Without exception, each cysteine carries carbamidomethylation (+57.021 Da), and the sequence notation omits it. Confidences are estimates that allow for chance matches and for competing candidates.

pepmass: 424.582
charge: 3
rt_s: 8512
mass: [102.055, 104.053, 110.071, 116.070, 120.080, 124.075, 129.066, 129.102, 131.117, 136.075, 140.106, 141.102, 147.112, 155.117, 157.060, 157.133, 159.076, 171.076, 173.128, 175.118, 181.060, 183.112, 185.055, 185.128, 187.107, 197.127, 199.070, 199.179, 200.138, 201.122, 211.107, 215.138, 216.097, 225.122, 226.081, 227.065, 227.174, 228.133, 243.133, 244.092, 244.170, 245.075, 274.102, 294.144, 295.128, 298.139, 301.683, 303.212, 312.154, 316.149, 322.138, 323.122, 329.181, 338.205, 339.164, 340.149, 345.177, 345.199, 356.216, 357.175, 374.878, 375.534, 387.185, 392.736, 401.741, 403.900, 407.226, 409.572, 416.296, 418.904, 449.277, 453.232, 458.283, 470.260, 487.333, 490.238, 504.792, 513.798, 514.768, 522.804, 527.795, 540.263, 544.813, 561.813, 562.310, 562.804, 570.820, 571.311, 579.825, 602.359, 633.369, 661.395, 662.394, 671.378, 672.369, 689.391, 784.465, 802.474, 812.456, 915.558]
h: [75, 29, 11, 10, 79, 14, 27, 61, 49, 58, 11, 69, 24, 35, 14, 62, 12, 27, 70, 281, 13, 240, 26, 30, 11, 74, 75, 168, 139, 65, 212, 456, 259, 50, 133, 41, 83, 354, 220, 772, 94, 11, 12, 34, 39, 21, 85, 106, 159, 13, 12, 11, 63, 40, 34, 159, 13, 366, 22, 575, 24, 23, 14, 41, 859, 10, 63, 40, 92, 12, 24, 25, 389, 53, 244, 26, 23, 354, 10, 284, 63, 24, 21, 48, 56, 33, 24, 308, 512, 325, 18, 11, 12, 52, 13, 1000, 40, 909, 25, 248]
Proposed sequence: INEILSN[Deamidated]ALKR
Reliability: 0.99
PTMs: deamidation on N7; Monoisotopic mass: 1270.7245 Da; Intensity explained: 88%; Protein match: Heterogeneous nuclear ribonucleoprotein M (HNRNPM, P52272); Location: 372-382; Organism: Homo sapiens; Neutral mass: 1270.724 Da; Order not fixed by the main ion series: none
Peak identities:
- 689.39: y6
- 802.47: y7
- 401.74: y7^2+
- 244.09: int. NE
- 357.18: b3
- 579.83: y10^2+
- 215.14: int. EI-CO
- 458.28: y8^2+
- 345.20: y6^2+
- 513.80: y9-H2O^2+
- 228.13: b2
- 602.36: y5
- 571.31: y10-NH3^2+
- 522.80: y9^2+
- 175.12: y1
- 216.10: int. NE-CO
- 915.56: y8
- 487.33: y4
- 183.11: int. LS-H2O
- 243.13: int. EI
- 211.11: b2-NH3
- 199.18: int. IL-CO
- 340.15: b3-NH3
- 200.14: a2
- 226.08: int. NE-H2O
- 303.21: y2
- 244.17: y4^2+
- 416.30: y3
- 301.68: y5^2+
- 227.17: int. IL
- 102.06: imm. E
- 173.13: int. LS-CO
- 201.12: int. LS
- 329.18: a3
- 157.13: int. AL-CO
- 470.26: b4
- 671.38: y6-H2O
- 225.12: int. EI-H2O
- 392.74: y7-H2O^2+
- 338.21: int. EIL-H2O
- 784.47: y7-H2O
- 339.16: b3-H2O
- 185.13: int. AL
- 453.23: b4-NH3
- 449.28: y8-H2O^2+
- 570.82: y10-H2O^2+
- 356.22: int. EIL
- 298.14: int. LSN[Deamidated]-H2O
- 387.19: int. LSN[Deamidated]A
- 316.15: int. LSN[Deamidated]
- 672.37: y6-NH3
- 274.10: int. SN[Deamidated]A
- 418.90: precursor-NH3^3+

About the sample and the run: Species of origin: Homo sapiens. Proteins were cut into peptides with trypsin. The experiment used HCD for fragmentation.